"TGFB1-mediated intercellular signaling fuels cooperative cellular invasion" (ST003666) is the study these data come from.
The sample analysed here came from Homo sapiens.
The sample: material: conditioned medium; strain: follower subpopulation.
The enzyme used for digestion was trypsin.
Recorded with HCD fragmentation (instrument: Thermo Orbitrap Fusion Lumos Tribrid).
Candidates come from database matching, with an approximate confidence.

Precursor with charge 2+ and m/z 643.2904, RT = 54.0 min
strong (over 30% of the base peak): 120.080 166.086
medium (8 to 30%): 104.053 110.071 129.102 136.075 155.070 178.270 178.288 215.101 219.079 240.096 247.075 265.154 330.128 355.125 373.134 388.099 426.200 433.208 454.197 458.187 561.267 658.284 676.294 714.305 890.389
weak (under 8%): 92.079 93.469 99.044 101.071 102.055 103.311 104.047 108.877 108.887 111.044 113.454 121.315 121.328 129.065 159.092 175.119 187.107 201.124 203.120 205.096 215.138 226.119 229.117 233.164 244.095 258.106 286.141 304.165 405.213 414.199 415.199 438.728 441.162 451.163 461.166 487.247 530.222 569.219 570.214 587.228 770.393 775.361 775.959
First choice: FGVEQDVDMVF
Match confidence: 99%
Modified residues: none
Precursor neutral mass: 1284.566 Da
Peaks accounted for: imm. Q 101.071; imm. E 102.055; imm. M 104.053; imm. F 120.080; y1 166.086; int. DV-28 187.107; int. VE-28 201.124; b2 205.096; int. DV 215.101; int. DM-28 219.079; int. VE 229.117; int. EQ-18 240.096; int. QD 244.095; int. DM 247.075; int. EQ 258.106; y2 265.154; int. GVE 286.141; b3 304.165; int. DVD 330.128; int. EQD-18 355.125; int. EQD 373.134; a4 405.213; int. GVEQ 414.199; b4-18 415.199; b4 433.208; int. QDVD 458.187; int. DVDM 461.166; b5 561.267; b6-18 658.284; b6 676.294; b7 775.361; b8 890.389